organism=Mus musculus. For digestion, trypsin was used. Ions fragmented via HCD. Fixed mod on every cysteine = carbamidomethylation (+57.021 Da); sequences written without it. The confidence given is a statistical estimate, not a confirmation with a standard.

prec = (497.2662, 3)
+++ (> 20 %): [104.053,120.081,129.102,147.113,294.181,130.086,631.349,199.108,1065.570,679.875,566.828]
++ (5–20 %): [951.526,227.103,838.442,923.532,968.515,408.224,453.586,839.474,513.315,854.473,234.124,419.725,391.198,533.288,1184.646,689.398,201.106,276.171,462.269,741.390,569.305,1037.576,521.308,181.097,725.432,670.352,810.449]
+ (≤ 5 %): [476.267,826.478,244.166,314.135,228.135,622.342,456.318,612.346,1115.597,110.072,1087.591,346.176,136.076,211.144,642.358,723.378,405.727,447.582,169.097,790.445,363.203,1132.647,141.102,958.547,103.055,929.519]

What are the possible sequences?
MPESVRTPALNFK, 0.99

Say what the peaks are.
104.053 Imm-M, 120.081 Imm-F, 129.102 y_1-H2O, 147.113 y_1, 294.181 y_2, 130.086 y_1-NH3, 631.349 y_11²⁺, 199.108 internal-TP, 679.875 y_12²⁺, 566.828 y_10²⁺, 227.103 internal-PE, 408.224 y_3, 453.586 y_12³⁺, 391.198 y_3-NH3, 689.398 y_6, 201.106 a_2, 276.171 y_2-H2O, 569.305 internal-PESVR, 521.308 y_4, 181.097 internal-TP-H2O, 670.352 internal-PESVRT, 314.135 internal-PES, 228.135 internal-LN, 622.342 y_11-H2O²⁺, 169.097 internal-PA, 790.445 y_7, 1132.647 y_10, 141.102 internal-PA-CO, 929.519 y_8-NH3